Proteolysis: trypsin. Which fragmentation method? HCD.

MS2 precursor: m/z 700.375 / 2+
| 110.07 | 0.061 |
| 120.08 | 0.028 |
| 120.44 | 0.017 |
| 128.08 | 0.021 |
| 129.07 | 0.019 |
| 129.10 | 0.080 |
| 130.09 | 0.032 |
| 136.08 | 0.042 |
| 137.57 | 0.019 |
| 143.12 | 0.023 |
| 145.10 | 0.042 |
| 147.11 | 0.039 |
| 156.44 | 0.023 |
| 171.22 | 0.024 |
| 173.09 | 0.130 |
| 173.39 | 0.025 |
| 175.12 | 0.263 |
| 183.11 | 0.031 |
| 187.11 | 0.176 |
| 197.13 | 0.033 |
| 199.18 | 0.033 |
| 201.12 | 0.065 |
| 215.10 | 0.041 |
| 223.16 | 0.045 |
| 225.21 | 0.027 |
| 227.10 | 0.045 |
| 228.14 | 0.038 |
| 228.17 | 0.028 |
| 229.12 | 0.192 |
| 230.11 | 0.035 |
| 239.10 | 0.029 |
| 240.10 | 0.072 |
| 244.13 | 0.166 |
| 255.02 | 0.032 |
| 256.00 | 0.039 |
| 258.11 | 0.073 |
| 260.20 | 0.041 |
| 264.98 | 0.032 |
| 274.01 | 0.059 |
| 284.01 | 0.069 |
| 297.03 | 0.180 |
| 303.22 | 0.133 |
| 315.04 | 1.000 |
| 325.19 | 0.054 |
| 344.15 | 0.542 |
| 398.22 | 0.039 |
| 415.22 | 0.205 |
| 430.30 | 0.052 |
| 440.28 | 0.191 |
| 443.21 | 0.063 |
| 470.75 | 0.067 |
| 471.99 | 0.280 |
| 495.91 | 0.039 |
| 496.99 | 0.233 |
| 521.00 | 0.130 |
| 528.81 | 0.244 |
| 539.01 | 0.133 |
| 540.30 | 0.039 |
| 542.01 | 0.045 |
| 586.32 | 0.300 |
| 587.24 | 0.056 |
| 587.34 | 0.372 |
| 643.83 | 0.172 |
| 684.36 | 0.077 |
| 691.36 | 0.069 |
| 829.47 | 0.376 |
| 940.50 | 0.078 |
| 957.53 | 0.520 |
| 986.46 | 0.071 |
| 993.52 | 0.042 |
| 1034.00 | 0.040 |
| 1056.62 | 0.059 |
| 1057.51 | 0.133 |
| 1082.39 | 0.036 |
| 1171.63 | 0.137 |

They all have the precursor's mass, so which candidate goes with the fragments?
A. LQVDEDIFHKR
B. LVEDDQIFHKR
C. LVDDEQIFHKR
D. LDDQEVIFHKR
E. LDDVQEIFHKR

(E)
Matched b and y ions stand at 5 for A, 5 for B, 7 for C, 10 for D and 13 for E.

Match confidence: 0.99
Annotated peaks: 110.07 (imm(H)); 120.08 (imm(F)); 175.12 (y1+); 187.11 (int. DV-CO); 201.12 (a2+); 215.10 (int. DV); 228.14 (int. VQ); 229.12 (b2+); 230.11 (int. QE-CO); 240.10 (int. QE-H2O); 258.11 (int. QE); 303.22 (y2+); 344.15 (b3+); 398.22 (int. IFH); 415.22 (a4+); 440.28 (y3+); 443.21 (b4+); 470.75 (y7-NH3++); 528.81 (y8++); 586.32 (y9++); 587.34 (y4+); 643.83 (y10++); 691.36 (precursor-H2O++); 829.47 (y6+); 940.50 (y7-NH3+); 957.53 (y7+); 1056.62 (y8+); 1171.63 (y9+)